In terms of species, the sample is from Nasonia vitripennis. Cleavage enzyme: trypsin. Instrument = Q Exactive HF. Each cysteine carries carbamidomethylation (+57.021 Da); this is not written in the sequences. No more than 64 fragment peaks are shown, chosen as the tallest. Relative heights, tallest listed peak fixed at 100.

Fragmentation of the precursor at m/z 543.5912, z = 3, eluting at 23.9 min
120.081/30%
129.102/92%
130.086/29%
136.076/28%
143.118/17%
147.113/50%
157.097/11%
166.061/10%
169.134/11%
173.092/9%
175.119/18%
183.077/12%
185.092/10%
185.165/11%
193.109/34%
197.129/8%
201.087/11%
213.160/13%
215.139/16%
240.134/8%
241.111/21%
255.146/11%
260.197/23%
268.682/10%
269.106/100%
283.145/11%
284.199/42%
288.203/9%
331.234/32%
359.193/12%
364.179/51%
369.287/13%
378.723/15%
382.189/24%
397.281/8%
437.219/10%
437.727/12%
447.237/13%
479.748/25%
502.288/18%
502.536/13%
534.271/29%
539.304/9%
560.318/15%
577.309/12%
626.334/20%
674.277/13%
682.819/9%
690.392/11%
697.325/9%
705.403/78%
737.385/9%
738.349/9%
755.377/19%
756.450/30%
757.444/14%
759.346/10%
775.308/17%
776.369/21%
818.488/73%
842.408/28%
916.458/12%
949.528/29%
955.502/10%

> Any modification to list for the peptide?
The answer is no.

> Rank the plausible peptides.
MHNYQLSESNHLR
Reliability: confident, 99%

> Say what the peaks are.
269.106: b2; 136.076: Imm-Y; 842.408: y7; 241.111: a2; 626.334: y5; 755.377: y6; 175.119: y1; 674.277: b5; 183.077: b3-H2O 2+; 955.502: y8; 738.349: y6-NH3; 288.203: y2; 539.304: y4